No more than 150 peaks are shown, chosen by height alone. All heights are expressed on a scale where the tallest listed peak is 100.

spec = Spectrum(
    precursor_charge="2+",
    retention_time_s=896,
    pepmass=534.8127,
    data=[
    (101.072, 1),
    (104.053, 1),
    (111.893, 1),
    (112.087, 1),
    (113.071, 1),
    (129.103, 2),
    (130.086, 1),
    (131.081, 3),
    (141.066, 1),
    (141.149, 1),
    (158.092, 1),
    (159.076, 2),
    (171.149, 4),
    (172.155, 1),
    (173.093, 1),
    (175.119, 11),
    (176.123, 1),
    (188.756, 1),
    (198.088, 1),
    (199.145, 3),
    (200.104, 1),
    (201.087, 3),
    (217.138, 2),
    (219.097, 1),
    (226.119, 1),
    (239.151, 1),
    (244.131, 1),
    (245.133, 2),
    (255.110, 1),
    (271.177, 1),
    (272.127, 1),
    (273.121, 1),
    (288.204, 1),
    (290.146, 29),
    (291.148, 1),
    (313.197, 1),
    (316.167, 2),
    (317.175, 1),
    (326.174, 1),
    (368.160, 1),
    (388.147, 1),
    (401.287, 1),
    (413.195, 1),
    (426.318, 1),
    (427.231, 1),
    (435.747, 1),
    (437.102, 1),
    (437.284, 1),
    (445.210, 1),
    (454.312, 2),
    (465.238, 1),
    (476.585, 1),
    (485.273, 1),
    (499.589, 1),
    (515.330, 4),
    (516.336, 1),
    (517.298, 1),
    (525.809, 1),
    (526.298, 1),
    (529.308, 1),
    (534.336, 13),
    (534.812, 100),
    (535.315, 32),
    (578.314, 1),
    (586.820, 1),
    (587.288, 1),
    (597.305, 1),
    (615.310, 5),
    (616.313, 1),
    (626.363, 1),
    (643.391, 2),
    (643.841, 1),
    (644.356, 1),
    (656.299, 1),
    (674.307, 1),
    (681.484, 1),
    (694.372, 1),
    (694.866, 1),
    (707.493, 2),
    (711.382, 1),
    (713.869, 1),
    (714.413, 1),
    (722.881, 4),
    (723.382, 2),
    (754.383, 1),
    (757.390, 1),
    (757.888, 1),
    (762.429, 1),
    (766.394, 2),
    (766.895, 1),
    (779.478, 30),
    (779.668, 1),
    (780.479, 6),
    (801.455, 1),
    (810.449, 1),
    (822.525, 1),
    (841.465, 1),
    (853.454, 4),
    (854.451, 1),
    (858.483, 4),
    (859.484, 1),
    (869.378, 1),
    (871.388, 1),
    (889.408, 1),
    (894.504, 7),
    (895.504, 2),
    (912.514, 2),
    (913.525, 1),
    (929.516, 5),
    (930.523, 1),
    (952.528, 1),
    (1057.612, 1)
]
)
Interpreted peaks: y1 +R (175.119), y2 +D (290.146), y5 +PLD (615.310), y7^2+ +VR (435.747), y8^2+ +V (485.273), b2 +VV (199.145), b4 +VR (454.312), b7 +PLD (779.478), b8 +D (894.504), y1-NH3 (158.092), y2-NH3 (273.121), y3-NH3 (388.147), y5-H2O (597.305), y6-NH3 (754.383), y7-NH3 (853.454), y7-NH3^2+ (427.231), y8-NH3 (952.528), b4-NH3 (437.284), a2 (171.149), a4 (426.318), parent-H2O^2+ (525.809), parent-NH3^2+ (526.298), parent^2+ (534.812), imm(R-NH3) (112.087), y1 iso1 (176.123), y2 iso1 (291.148), parent^2+ iso1 (535.315), y5 iso1 (616.313), b7 iso1 (780.479), y7-NH3 iso1 (854.451), b8 iso1 (895.504)
Sequences that fit:
  VVVRPLDDR (near certain, 99%)
Calculated monoisotopic mass: 1067.6087 Da
Precursor mass error: +2.0 ppm
Intensity explained: 73%
Backbone bonds with an ion: 5 of 8
Measured neutral mass: 1067.611 Da
Likely also present: ASGTNDKAGSAQNLLR (3+, m/z 534.95): b2 (159.076), y2 (288.204), y3 (401.287), y4 (515.330), y5 (643.391), b7 (674.307), y7 (801.455), y8 (858.483), y9 (929.516), y10 (1057.612)

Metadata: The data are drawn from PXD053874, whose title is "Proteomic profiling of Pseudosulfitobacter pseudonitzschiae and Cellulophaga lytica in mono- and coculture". The study covers Cellulophaga lytica and Pseudosulfitobacter pseudonitzschiae. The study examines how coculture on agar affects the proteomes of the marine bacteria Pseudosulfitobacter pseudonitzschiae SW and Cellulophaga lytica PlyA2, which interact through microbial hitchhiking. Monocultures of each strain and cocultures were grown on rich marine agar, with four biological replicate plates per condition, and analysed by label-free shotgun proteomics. Sample details: material: cells from agar colonies; medium: RMAR agar (1.2% agar). Digestion protease: trypsin. MS instrument: Orbitrap Exploris 480 | fragmentation: HCD.